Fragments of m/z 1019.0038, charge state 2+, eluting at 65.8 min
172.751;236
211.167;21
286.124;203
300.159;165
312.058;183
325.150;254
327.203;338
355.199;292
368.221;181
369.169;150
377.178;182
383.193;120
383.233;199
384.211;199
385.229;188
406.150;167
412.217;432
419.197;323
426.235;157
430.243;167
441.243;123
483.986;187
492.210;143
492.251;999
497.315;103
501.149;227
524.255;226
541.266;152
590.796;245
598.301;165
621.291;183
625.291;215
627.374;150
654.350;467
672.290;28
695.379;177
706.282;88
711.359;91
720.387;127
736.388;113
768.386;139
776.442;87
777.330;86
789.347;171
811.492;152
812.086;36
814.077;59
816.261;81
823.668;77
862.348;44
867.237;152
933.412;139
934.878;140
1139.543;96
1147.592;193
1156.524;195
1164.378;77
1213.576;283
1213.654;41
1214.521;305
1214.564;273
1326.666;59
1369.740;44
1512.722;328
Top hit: GLP(ox)GALGEIGPQGPP(ox)GDP(ox)GFR
How sure: outside chance
Observed mass: 2035.993 Da
Peaks accounted for:
492.251  y4+
1156.524  y11+
1213.576  y12+
1326.666  y13+
1512.722  y15+
412.217  b5+
711.359  b8+
325.150  int GPP(ox)G
355.199  int LP(ox)GA

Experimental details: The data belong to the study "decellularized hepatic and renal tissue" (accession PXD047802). This sample is of Mus musculus origin. Decellularized scaffolds extracted with 4% CHAPS buffer, urea, on-filter (FASP) trypsin digestion, ZipTip C18 desalting; nanoHPLC 90 min 2–44% acetonitrile gradient on Impact II ESI-QTOF, label-free quantification. The enzyme used for digestion was trypsin. Acquisition instrument: impact II.